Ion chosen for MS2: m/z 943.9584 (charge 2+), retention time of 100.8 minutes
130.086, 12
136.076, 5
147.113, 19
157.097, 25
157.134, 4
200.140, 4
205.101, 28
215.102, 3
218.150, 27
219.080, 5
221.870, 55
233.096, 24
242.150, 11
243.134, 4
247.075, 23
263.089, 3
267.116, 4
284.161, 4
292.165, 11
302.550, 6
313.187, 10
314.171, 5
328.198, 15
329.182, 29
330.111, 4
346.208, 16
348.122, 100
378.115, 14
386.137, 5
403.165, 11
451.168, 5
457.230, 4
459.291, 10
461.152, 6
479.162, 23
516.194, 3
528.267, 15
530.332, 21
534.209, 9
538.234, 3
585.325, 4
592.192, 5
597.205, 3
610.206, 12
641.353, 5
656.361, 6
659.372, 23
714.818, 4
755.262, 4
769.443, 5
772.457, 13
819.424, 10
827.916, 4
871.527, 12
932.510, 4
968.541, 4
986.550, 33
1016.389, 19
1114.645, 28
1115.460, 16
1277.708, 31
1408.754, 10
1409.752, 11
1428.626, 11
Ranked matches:
#1 TMDMMYKDVIEALQAK: confident, 99%
Formula: C81H135N19O26S3
Monoisotopic mass: 1885.8988 Da
Error: +1.8 ppm
Share of listed intensity explained: 80%
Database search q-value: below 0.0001
Observed mass: 1885.902 Da
Stretches of unproven order: T1-M2
Ions assigned: 130.086 y1-NH3 | 136.076 Imm-Y | 147.113 y1 | 200.140 y2-H2O | 205.101 a2 | 215.102 internal DV | 218.150 y2 | 219.080 internal MD-CO | 233.096 b2 | 242.150 internal LQ | 243.134 internal IE | 247.075 internal MD | 263.089 internal MM | 292.165 internal YK | 313.187 internal ALQ | 314.171 internal IEA | 328.198 y3-H2O | 329.182 y3-NH3 | 330.111 b3-H2O | 346.208 y3 | 348.122 b3 | 378.115 internal MDM | 451.168 a4 | 457.230 internal DVIE | 459.291 y4 | 461.152 b4-H2O | 479.162 b4 | 530.332 y5 | 538.234 internal MYKD | 592.192 b5-H2O | 610.206 b5 | 641.353 y6-H2O | 659.372 y6 | 714.818 b12++ | 755.262 b6-H2O | 772.457 y7 | 827.916 y14++ | 871.527 y8 | 968.541 y9-H2O | 986.550 y9 | 1016.389 b8 | 1114.645 y10 | 1115.460 b9 | 1277.708 y11 | 1408.754 y12 | 1409.752 y12 13C | 1428.626 b12

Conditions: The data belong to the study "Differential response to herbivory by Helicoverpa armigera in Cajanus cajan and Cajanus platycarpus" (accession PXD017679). Organism: Cajanus cajan. Sample details: material: leaf. For digestion, trypsin was used. The mass spectrometer was Q Exactive HF.